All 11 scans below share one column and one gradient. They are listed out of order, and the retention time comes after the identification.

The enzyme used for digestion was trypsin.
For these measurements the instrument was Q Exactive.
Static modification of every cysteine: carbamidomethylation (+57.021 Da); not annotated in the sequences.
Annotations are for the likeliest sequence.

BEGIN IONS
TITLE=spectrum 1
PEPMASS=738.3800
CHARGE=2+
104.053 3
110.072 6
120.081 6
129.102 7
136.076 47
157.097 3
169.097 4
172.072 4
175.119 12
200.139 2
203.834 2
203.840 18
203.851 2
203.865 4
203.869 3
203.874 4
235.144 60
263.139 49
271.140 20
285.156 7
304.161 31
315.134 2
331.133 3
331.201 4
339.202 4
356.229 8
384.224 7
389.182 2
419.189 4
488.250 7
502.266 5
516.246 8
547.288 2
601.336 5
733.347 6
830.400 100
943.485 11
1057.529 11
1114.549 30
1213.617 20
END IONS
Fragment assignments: 830.400 -> y7; 235.144 -> a2; 263.139 -> b2; 136.076 -> imm(Y); 304.161 -> y2; 1114.549 -> y10; 271.140 -> internal VGN; 1213.617 -> y11; 175.119 -> y1; 1057.529 -> y9; 943.485 -> y8; 516.246 -> b5-NH3; 384.224 -> internal VGNL; 129.102 -> internal VG-CO; 285.156 -> internal GNL; 733.347 -> y6; 419.189 -> y3; 172.072 -> internal GN; 157.097 -> internal VG
Interpretation: VYVGNLPSNIDER - firm
RT (min): 58.6

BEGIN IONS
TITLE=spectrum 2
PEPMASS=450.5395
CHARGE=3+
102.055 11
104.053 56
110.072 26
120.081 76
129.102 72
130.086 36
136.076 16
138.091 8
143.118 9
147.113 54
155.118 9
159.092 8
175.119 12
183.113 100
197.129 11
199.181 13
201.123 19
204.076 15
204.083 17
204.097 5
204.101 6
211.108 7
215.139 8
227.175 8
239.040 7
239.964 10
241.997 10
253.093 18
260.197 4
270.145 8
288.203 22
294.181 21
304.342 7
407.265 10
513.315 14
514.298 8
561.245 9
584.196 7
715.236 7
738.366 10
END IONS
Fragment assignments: 120.081 -> imm(F); 129.102 -> y1-H2O; 104.053 -> imm(M); 147.113 -> y1; 130.086 -> y1-NH3; 110.072 -> imm(H); 294.181 -> y2; 201.123 -> a2; 253.093 -> internal DH; 102.055 -> a1; 738.366 -> y6; 407.265 -> y3; 561.245 -> y9 2+; 211.108 -> b2-H2O
Interpretation: EVMDHESDLFK - firm
RT (min): 52.9

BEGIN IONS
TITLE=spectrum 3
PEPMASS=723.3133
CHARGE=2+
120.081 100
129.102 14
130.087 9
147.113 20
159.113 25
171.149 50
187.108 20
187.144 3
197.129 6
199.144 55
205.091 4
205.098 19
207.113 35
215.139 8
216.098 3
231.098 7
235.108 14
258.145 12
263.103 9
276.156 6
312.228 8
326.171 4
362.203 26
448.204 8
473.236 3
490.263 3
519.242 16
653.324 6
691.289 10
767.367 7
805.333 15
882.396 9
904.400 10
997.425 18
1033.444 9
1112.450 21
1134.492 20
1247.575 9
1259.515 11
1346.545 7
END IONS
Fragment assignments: 120.081 -> imm(F); 207.113 -> internal SF-CO; 362.203 -> y3; 159.113 -> a2; 1112.450 -> y9; 187.108 -> b2; 147.113 -> y1; 997.425 -> y8; 129.102 -> y1-H2O; 235.108 -> internal SF; 258.145 -> y2-NH3; 1259.515 -> y10; 263.103 -> internal FD; 130.087 -> y1-NH3; 882.396 -> y7; 1346.545 -> y11; 767.367 -> y6; 653.324 -> y5; 216.098 -> internal QS; 473.236 -> y4-NH3; 490.263 -> y4
Interpretation: VSFDDDNYQSQK - firm
RT (min): 42.7

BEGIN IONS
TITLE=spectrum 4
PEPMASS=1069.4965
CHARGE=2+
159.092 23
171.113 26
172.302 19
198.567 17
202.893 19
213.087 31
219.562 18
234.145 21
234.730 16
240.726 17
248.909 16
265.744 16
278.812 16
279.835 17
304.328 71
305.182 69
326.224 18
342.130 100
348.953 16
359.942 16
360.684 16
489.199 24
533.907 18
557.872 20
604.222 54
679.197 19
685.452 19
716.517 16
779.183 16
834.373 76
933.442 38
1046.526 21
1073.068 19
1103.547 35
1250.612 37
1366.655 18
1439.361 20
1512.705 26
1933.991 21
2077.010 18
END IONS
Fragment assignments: 342.130 -> internal PDE; 834.373 -> y7; 305.182 -> y3; 604.222 -> internal PDEFD; 933.442 -> y8; 1250.612 -> y11; 1103.547 -> y10; 1512.705 -> y13; 171.113 -> b2; 489.199 -> internal PDEF; 159.092 -> imm(W); 1046.526 -> y9; 234.145 -> y2
Interpretation: IGNPDEFDFGLVNDNWASK - firm
RT (min): 90.5

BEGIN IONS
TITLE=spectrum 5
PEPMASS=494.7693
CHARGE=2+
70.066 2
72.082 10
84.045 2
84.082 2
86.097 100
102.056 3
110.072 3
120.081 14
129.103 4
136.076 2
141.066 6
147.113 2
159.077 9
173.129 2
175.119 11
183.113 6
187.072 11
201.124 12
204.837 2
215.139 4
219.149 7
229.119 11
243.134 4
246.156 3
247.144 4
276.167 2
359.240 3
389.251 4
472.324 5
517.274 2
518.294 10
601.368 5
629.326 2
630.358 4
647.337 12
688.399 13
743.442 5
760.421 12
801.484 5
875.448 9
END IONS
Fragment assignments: 86.097 -> imm(L/I); 760.421 -> y6; 647.337 -> y5; 201.124 -> a2; 229.119 -> b2; 175.119 -> y1; 518.294 -> y4; 875.448 -> y7; 215.139 -> internal LT; 389.251 -> y3; 243.134 -> internal LE; 102.056 -> imm(E); 276.167 -> y2; 84.045 -> imm(E-H2O); 629.326 -> y5-H2O
Interpretation: LDLEELTR - firm
RT (min): 67.9

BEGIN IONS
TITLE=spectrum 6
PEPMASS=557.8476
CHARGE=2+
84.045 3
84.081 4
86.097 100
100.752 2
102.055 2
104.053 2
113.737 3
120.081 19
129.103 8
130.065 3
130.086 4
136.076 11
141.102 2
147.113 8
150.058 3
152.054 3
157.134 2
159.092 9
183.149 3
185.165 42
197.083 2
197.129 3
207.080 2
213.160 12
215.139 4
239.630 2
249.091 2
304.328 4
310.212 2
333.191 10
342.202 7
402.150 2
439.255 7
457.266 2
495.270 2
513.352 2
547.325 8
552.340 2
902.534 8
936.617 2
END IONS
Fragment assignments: 86.097 -> imm(L/I); 185.165 -> a2; 213.160 -> b2; 333.191 -> y2; 159.092 -> imm(W); 129.103 -> y1-H2O; 902.534 -> y7; 547.325 -> y4; 147.113 -> y1; 342.202 -> b3; 130.086 -> y1-NH3; 215.139 -> internal IT; 84.081 -> imm(K-NH3); 197.129 -> internal IT-H2O; 84.045 -> imm(E-H2O); 102.055 -> imm(E); 457.266 -> internal ELIT
Interpretation: VLELITIWK - good
RT (min): 93.8

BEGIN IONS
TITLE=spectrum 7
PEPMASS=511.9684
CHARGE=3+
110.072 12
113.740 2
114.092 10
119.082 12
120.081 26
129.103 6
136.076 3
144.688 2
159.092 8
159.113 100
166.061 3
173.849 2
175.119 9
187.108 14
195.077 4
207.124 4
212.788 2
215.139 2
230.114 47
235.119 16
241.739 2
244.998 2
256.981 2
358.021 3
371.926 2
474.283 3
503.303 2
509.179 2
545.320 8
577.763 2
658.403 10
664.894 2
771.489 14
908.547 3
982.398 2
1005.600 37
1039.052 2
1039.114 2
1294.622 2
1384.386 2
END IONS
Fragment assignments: 159.113 -> a2; 230.114 -> internal TQ; 1005.600 -> y8; 235.119 -> internal PH; 771.489 -> y6; 187.108 -> b2; 110.072 -> imm(H); 658.403 -> y5; 175.119 -> y1; 545.320 -> y4; 159.092 -> imm(W); 207.124 -> internal PH-CO; 908.547 -> y7; 474.283 -> y3; 503.303 -> y8 2+
Interpretation: SVTQIPHLLAWIR - firm
RT (min): 89.1

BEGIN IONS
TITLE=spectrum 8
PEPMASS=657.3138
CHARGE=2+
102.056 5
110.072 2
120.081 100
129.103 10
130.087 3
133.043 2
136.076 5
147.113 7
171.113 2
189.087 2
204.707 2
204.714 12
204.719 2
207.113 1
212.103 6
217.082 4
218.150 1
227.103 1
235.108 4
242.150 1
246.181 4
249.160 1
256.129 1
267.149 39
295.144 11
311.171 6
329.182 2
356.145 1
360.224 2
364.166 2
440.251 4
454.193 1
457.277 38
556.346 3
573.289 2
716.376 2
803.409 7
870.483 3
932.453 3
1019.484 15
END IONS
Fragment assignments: 120.081 -> imm(F); 267.149 -> a2; 457.277 -> y4; 1019.484 -> y9; 295.144 -> b2; 129.103 -> y1-H2O; 147.113 -> y1; 803.409 -> y7; 212.103 -> internal PN; 311.171 -> internal VPN; 102.056 -> imm(E); 217.082 -> internal SE; 246.181 -> y2; 440.251 -> y4-NH3; 235.108 -> internal FS; 556.346 -> y5; 932.453 -> y8; 130.087 -> y1-NH3; 716.376 -> y6; 189.087 -> internal SE-CO; 133.043 -> imm(C(cam)); 364.166 -> b3-H2O; 360.224 -> y3; 207.113 -> internal FS-CO
Interpretation: FFSESCVPNVK - firm
RT (min): 58.1

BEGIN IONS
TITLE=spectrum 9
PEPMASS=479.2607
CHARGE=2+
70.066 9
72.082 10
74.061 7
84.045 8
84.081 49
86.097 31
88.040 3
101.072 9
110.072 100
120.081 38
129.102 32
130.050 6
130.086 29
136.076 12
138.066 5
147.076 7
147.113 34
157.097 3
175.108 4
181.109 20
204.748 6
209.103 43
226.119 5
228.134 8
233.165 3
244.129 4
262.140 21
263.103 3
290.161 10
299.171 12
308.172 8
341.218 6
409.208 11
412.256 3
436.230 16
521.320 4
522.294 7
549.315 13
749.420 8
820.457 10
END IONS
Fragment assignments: 110.072 -> imm(H); 84.081 -> imm(K-NH3); 209.103 -> b2; 120.081 -> imm(F); 147.113 -> y1; 129.102 -> y1-H2O; 86.097 -> imm(L/I); 130.086 -> y1-NH3; 262.140 -> y2; 181.109 -> a2; 436.230 -> b4; 549.315 -> b5; 299.171 -> internal AVQ; 409.208 -> y3; 290.161 -> b3-H2O; 820.457 -> y7; 72.082 -> imm(V); 101.072 -> imm(Q); 84.045 -> imm(Q-NH3); 228.134 -> internal VQ; 308.172 -> b3; 749.420 -> y6; 522.294 -> y4; 341.218 -> internal VQL; 244.129 -> y2-H2O; 521.320 -> a5; 263.103 -> internal FD; 88.040 -> imm(D); 412.256 -> internal AVQL
Interpretation: HAVQLFDK - firm
RT (min): 40.7

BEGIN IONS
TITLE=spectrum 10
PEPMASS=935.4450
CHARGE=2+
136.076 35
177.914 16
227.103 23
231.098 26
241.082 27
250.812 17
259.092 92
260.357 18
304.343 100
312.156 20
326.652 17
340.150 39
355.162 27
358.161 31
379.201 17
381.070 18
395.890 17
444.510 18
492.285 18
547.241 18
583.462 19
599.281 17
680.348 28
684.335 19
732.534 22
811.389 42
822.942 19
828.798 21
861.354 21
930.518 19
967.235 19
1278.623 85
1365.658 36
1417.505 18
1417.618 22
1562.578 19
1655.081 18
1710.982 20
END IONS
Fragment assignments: 259.092 -> b2; 1278.623 -> y11; 811.389 -> y7; 340.150 -> b3-H2O; 1365.658 -> y12; 358.161 -> b3; 680.348 -> y6; 355.162 -> internal PEQ; 241.082 -> b2-H2O; 231.098 -> a2; 227.103 -> internal PE; 492.285 -> y4; 379.201 -> y3
Interpretation: EEVFSPEQIMGMLMTK - firm
RT (min): 112.9

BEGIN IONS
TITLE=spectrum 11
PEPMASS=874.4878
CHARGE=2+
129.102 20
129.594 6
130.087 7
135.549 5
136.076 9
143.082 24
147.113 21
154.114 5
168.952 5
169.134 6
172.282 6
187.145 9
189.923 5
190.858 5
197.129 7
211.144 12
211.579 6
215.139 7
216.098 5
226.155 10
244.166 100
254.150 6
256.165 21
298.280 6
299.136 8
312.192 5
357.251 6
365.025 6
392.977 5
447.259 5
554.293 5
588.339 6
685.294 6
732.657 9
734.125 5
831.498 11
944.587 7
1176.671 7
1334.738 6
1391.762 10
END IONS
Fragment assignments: 244.166 -> y2; 143.082 -> b2; 256.165 -> b3; 147.113 -> y1; 129.102 -> y1-H2O; 211.144 -> internal IP; 831.498 -> y7; 1391.762 -> y13; 226.155 -> y2-H2O; 187.145 -> internal LT-CO; 1176.671 -> y10; 197.129 -> internal LT-H2O; 215.139 -> internal LT; 944.587 -> y8; 130.087 -> y1-NH3; 1334.738 -> y12; 357.251 -> y3; 216.098 -> internal TGG; 554.293 -> b7-H2O
Interpretation: AALTGGTTMIIDFVIPK - firm
RT (min): 103.8